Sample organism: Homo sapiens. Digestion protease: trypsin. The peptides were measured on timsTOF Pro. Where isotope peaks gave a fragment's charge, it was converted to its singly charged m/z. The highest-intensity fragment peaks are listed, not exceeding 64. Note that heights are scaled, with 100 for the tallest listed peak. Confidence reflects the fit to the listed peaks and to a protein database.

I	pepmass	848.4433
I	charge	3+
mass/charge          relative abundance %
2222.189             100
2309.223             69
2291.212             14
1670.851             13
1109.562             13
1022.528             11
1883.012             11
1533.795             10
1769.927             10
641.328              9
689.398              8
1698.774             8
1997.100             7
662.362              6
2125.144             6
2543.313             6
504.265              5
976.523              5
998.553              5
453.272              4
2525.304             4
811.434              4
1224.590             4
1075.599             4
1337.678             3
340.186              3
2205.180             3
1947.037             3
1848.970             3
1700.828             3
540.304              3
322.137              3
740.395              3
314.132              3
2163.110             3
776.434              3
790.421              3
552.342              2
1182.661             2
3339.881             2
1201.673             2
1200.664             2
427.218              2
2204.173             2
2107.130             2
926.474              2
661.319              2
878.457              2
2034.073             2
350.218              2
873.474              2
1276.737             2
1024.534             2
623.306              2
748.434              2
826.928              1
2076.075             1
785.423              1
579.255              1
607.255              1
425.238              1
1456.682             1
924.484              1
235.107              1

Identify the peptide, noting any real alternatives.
{"AYSPELIVHPVLDSPNAVHEVEK": 0.99}

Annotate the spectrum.
y20 at 2222.19, y21 at 2309.22, y21-H2O at 2291.21, y15 at 1670.85, y10 at 1109.56, y9 at 1022.53, y17 at 1883.01, y14 at 1533.80, y16 at 1769.93, y5 at 641.33, int PELIVH at 689.40, y19 at 2125.14, parent at 2543.31, y4 at 504.27, y18²⁺ at 998.55, int PELI at 453.27, y7 at 811.43, y11 at 1224.59, y12 at 1337.68, int PEL at 340.19, y20-NH3 at 2205.18, b3 at 322.14, y6 at 740.40, int PELIV at 552.34, int SPEL at 427.22, y20-H2O at 2204.17, y19-H2O at 2107.13, b6 at 661.32, int IVH at 350.22, b8 at 873.47, y15-H2O²⁺ at 826.93, int PVLD at 425.24, b2 at 235.11